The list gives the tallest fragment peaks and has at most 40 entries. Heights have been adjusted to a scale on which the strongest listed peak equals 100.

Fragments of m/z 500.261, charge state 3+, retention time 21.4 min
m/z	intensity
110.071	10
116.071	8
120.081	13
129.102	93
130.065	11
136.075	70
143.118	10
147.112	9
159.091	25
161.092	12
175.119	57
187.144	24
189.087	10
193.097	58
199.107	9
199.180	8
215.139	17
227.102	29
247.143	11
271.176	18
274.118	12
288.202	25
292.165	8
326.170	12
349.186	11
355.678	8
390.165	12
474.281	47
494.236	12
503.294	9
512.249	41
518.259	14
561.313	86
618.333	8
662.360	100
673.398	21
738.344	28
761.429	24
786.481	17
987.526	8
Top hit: GYKYPEVTSWIR
Confidence in the match: high, 99%
Other contenders: none close
Explained intensity: 72%
Bond coverage: 8 of 11
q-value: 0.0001
Taxon: Acetivibrio thermocellus
Residues whose order the peaks leave open: G1-K3, P5-E6
Explained peaks: 136.08 -> imm(Y); 159.09 -> imm(W); 161.09 -> internal TS-CO; 175.12 -> y1; 189.09 -> internal TS; 193.10 -> a2; 199.11 -> internal PE-CO; 227.10 -> internal PE; 271.18 -> y2-NH3; 274.12 -> internal SW; 288.20 -> y2; 292.17 -> internal YK; 326.17 -> internal PEV; 349.19 -> b3; 390.17 -> internal YPE; 474.28 -> y3; 494.24 -> b4-H2O; 512.25 -> b4; 518.26 -> internal KYPE; 561.31 -> y4; 662.36 -> y5; 738.34 -> b6; 761.43 -> y6; 987.53 -> y8

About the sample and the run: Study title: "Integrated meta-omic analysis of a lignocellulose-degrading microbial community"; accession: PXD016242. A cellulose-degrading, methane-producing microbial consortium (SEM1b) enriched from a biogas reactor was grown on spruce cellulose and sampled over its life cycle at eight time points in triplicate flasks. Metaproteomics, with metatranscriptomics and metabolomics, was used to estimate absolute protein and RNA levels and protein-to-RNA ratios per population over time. Enzyme used for proteolysis: trypsin. The measurements used Q Exactive as the mass spectrometer and HCD for fragmentation.